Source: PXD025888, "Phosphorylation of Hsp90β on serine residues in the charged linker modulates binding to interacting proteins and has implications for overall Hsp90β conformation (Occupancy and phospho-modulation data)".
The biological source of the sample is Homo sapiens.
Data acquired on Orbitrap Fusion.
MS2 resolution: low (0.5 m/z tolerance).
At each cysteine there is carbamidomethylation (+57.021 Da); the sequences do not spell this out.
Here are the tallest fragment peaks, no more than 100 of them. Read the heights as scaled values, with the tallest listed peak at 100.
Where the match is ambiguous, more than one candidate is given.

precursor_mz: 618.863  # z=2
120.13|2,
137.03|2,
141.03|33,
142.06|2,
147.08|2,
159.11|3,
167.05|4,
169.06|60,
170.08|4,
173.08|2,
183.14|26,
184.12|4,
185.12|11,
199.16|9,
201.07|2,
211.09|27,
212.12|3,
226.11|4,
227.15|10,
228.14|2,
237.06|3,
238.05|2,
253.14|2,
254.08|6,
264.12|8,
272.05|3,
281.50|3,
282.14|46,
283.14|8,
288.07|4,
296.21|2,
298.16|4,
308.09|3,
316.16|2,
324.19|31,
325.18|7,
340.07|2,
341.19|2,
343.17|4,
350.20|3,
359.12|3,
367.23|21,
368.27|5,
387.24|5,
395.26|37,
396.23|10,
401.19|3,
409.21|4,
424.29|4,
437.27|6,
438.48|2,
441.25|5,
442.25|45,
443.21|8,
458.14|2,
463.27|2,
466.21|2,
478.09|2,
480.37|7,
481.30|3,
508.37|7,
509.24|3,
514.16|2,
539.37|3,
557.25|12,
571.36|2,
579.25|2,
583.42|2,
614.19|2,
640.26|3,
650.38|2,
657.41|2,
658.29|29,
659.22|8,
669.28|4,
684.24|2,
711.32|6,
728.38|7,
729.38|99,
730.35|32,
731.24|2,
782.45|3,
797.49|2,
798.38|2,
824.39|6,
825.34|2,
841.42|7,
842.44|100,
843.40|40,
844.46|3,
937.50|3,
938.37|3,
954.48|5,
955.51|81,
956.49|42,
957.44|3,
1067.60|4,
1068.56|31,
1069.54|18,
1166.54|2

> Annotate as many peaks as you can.
mz,ion
141.03,a2
167.05,y1-H2O
169.06,b2
185.12,y1
264.12,b3-H2O
272.05,y2
282.14,b3
343.17,y3
367.23,a4
395.26,b4
396.23,b4 iso1
424.29,y4-H2O
442.25,y4
443.21,y4 iso1
480.37,a5
508.37,b5
509.24,b5 iso1
557.25,y5
640.26,y6-H2O
658.29,y6
659.22,y6 iso1
711.32,y7-H2O
729.38,y7
730.35,y7 iso1
824.39,y8-H2O
842.44,y8
843.40,y8 iso1
955.51,y9
956.49,y9 iso1
1068.56,y10
1069.54,y10 iso1

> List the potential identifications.
APILIATDVASR[Label:13C(6)15N(4)]
Posterior probability: 0.99
Next best: none